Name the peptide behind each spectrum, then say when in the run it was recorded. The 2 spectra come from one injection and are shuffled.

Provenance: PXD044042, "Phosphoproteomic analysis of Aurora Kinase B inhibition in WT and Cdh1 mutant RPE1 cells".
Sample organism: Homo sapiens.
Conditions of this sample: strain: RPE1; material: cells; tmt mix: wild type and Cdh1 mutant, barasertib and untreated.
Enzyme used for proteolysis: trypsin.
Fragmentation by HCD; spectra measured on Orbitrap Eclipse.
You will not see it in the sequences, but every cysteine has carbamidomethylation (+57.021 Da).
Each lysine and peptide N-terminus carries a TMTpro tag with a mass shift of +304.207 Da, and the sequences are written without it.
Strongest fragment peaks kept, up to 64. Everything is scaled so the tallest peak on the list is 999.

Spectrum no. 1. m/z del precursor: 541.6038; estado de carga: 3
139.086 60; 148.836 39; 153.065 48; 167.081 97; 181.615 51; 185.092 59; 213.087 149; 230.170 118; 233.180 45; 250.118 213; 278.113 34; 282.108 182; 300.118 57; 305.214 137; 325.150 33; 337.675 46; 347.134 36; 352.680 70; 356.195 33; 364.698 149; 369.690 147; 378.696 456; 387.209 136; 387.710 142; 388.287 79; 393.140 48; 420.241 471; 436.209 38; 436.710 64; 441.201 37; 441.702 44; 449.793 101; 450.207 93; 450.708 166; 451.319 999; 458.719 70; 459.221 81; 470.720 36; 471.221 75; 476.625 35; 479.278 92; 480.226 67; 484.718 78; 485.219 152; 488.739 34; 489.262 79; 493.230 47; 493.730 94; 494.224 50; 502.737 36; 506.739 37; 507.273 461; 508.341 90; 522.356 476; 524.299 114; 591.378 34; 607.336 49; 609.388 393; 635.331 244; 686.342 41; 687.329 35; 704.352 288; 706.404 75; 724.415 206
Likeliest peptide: DSQS[Phospho]PDSAK
Confidence: 99%
Not ruled out: none found
Peaks accounted for: 185.092 PD-CO internal; 213.087 PD internal; 282.108 PDS-H2O internal; 300.118 PDS internal; 305.214 intact tag; 420.241 b1; 451.319 y1; 479.278 a2; 489.262 b2-H2O; 507.273 b2; 522.356 y2; 591.378 y3-H2O; 607.336 a3; 609.388 y3; 635.331 b3; 704.352 b4-H3PO4; 706.404 y4-H2O; 724.415 y4
Retention time: 7.8 min

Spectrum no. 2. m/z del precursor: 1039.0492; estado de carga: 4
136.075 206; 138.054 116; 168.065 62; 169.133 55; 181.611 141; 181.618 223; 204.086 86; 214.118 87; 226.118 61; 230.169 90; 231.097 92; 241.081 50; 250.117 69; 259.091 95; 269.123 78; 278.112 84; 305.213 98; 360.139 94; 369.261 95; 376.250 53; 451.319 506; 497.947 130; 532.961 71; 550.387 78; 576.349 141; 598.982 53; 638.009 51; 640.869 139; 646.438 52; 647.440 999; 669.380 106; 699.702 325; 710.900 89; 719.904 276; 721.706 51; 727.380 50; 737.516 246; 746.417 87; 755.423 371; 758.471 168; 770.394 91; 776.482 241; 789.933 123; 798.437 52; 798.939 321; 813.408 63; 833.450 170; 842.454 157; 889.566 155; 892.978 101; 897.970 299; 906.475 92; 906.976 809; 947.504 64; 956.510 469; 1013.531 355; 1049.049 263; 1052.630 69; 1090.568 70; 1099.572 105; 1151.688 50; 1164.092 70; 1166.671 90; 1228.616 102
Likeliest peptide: KPTTDEGTASSEVNATEEMSTLVNYIEPVK
Confidence: 99%
Not ruled out: none found
Peaks accounted for: 136.075 Imm-Y; 214.118 VN internal; 231.097 TE internal; 241.081 EE-H2O internal; 250.117 NY-CO internal; 259.091 EE internal; 278.112 NY internal; 305.213 intact tag; 360.139 TEE internal; 369.261 b1++; 451.319 y1; 550.387 y2; 576.349 b5++; 640.869 b6++; 647.440 y3; 669.380 b7++; 710.900 b8-H2O++; 719.904 b8++; 737.516 b1; 746.417 b9-H2O++; 755.423 b9++; 758.471 y4-H2O; 776.482 y4; 789.933 b10-H2O++; 798.939 b10++; 833.450 b11-H2O++; 842.454 b11++; 889.566 y5; 897.970 b12-H2O++; 906.976 b12++; 947.504 b13-H2O++; 956.510 b13++; 1013.531 b14++; 1049.049 b15++; 1052.630 y6; 1090.568 b16-H2O++; 1099.572 b16++; 1151.688 b5; 1164.092 b17++; 1166.671 y7; 1228.616 b18++
Retention time: 106.2 min